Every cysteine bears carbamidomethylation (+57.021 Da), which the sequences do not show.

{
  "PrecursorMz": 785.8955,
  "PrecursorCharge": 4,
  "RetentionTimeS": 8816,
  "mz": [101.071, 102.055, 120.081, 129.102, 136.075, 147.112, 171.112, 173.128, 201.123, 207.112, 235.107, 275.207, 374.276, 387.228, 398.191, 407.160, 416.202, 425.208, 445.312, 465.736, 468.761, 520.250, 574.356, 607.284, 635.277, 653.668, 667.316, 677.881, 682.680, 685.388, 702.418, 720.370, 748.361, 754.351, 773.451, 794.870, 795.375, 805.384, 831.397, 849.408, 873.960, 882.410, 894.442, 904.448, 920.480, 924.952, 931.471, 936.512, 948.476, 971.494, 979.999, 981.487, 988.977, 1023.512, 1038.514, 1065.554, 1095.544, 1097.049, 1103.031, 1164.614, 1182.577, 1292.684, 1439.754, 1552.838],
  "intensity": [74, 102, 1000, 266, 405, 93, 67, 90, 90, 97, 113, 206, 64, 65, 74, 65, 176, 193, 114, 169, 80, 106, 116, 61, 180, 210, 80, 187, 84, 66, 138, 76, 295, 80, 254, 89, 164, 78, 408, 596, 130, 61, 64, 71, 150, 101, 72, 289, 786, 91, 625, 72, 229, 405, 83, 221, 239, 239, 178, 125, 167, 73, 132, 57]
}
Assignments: y1 +K (147.112) | y2 +K (275.207) | y3 +V (374.276) | y4 +A (445.312) | y5 +E (574.356) | y6 +Q (702.418) | y7 +A (773.451) | y7++ (387.228) | y8 +Y (936.512) | y8++ (468.761) | y9 +E (1065.554) | y10 +V (1164.614) | y11 +Q (1292.684) | y12 +F (1439.754) | y13 +L (1552.838) | y15++ +GH (873.960) | y16++ +D (931.471) | y17++ +P (979.999) | y17+++ (653.668) | y18++ +S (1023.512) | y18+++ (682.680) | y19++ +F (1097.049) | b5 (635.277) | b6 +I (748.361) | b7 +T (849.408) | b7++ (425.208) | b8 +V (948.476) | b9 +F (1095.544) | b10 +S (1182.577) | b14++ (794.870) | b16++ +LF (924.952) | b17++ +Q (988.977) | b18++ +V (1038.514) | b19++ +E (1103.031) | y1-H2O (129.102) | y6-NH3 (685.388) | y17-NH3++ (971.494) | b7-H2O (831.397) | b7-H2O++ (416.202) | b8-H2O++ (465.736) | a1 (102.055) | a5 (607.284) | a6 (720.370) | a8 (920.480) | int(AV) (171.112) | int(TV-CO) (173.128) | int(TV) (201.123) | int(FS-CO) (207.112) | int(FS) (235.107) | int(PDGHL) (520.250) | int(PDGHLF) (667.316) | Imm-Q (101.071) | Imm-F (120.081) | Imm-Y (136.075) | b14++ isotope (795.375)
First choice: (+42.01)-SYDRAITVFSPDGHLFQVEYAQEAVKK (high)
Mods: acetylation on the N-terminus; Precursor mass error: -2.7 ppm; Backbone bonds with an ion: 21 of 26; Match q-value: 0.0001; Protein: Proteasome subunit alpha type-7 (PSMA7, O14818); Protein's organism: Homo sapiens; Stretches of unproven order: S1-A5, G13-H14

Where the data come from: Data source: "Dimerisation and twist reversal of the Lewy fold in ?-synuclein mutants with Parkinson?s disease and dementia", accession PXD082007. Origin (species): Homo sapiens. Recorded for this sample: material: brain; extract: sarkosyl-insoluble fraction; method: label-free LC-MS/MS, Q Exactive Plus. Peptides were generated by digestion with trypsin. Fragmentation technique: HCD.